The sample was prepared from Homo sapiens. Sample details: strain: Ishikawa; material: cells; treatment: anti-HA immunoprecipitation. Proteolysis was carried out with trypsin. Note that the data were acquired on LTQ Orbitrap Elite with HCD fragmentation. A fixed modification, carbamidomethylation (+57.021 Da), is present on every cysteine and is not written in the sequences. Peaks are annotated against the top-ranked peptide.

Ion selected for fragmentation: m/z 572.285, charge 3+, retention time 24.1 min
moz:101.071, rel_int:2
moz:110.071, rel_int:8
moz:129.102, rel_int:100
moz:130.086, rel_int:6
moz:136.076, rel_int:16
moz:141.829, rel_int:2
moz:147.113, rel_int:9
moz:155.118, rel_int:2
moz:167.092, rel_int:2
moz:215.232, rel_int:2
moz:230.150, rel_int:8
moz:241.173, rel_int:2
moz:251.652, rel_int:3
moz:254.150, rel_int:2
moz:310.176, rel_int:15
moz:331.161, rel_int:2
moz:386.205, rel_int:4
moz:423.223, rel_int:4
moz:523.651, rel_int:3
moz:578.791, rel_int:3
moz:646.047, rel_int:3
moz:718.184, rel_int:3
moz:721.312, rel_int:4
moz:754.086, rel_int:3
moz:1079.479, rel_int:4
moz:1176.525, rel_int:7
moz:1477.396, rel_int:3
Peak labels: y12 (1176.53); b2++ (129.10); y15-NH3++ (721.31); imm(Q) (101.07)
Candidate: KKGQPSSAEPEDAAGSR (60%)
Measured neutral mass: 1713.833 Da